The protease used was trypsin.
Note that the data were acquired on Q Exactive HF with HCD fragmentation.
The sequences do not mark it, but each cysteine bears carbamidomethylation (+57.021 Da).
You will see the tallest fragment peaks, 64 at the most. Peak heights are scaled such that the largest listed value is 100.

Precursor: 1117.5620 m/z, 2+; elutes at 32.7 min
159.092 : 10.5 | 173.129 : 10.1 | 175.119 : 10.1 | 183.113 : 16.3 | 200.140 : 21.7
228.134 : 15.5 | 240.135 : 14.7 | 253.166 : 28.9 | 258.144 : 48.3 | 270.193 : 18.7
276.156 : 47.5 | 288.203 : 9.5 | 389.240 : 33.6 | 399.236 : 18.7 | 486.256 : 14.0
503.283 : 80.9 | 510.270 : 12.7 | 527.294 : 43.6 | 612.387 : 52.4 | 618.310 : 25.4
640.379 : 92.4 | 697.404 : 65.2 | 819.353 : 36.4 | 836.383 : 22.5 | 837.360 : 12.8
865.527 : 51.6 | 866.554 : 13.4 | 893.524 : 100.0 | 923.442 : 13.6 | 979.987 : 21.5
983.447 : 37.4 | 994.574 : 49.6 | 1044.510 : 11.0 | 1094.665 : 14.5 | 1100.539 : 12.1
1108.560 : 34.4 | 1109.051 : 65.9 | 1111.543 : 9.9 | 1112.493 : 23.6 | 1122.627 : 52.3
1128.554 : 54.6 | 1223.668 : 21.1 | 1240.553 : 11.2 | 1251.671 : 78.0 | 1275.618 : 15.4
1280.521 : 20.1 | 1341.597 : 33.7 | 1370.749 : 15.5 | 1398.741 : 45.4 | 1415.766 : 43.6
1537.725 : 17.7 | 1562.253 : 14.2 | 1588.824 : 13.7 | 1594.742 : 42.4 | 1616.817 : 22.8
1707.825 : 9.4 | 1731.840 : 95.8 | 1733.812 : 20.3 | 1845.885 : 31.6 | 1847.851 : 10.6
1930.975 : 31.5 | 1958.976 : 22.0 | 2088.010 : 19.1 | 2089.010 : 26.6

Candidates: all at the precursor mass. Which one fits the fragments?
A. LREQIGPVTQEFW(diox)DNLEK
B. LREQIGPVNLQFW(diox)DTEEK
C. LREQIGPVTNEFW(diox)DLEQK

The answer is A.

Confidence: 90%
Peak identities:
* 276.156 = y2 +EK
* 389.240 = y3 +L
* 503.283 = y4 +N
* 618.310 = y5 +D
* 836.383 = y6 +W(diox)
* 983.447 = y7 +F
* 1112.493 = y8 +E
* 1240.553 = y9 +Q
* 1341.597 = y10 +T
* 1537.725 = y12 +PV
* 1594.742 = y13 +G
* 1707.825 = y14 +I
* 270.193 = b2 +LR
* 399.236 = b3 +E
* 527.294 = b4 +Q
* 640.379 = b5 +I
* 697.404 = b6 +G
* 893.524 = b8 +PV
* 994.574 = b9 +T
* 1122.627 = b10 +Q
* 1251.671 = b11 +E
* 1398.741 = b12 +F
* 1616.817 = b13 +W(diox)
* 1731.840 = b14 +D
* 1845.885 = b15 +N
* 923.442 = b15^2+
* 1958.976 = b16 +L
* 979.987 = b16^2+
* 2088.010 = b17 +E
* 1044.510 = b17^2+
* 258.144 = y2-H2O
* 486.256 = y4-NH3
* 819.353 = y6-NH3
* 253.166 = b2-NH3
* 510.270 = b4-NH3
* 612.387 = a5
* 865.527 = a8
* 1370.749 = a12
* 1588.824 = a13
* 1930.975 = a16
* 1108.560 = parent-H2O^2+
* 1109.051 = parent-NH3^2+
* 200.140 = int NL-CO
* 228.134 = int NL
* 159.092 = imm(W)
* 2089.010 = b17 M+1